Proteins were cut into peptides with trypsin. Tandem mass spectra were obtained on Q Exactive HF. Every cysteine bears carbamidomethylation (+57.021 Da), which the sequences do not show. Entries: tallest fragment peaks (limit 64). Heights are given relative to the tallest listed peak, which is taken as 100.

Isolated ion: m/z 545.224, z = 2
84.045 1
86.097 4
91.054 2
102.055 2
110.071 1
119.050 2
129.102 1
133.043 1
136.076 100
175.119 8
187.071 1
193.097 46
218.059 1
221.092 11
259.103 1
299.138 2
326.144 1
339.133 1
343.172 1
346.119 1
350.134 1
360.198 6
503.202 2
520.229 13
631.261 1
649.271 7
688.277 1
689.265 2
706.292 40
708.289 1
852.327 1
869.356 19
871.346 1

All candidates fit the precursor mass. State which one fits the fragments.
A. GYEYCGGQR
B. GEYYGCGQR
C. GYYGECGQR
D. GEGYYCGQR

Candidate C.

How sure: 0.99
Peak labels: y1 at 175.119; y3 at 360.198; y4 at 520.229; y5 at 649.271; y6 at 706.292; y7 at 869.356; b2 at 221.092; y3-NH3 at 343.172; y4-NH3 at 503.202; y5-H2O at 631.261; y6-H2O at 688.277; y6-NH3 at 689.265; y7-NH3 at 852.327; a2 at 193.097; int GE at 187.071; int CG at 218.059; int CGQ at 346.119; int YGE at 350.134; E-H2O immonium at 84.045; E immonium at 102.055; C(cam) immonium at 133.043; Y immonium at 136.076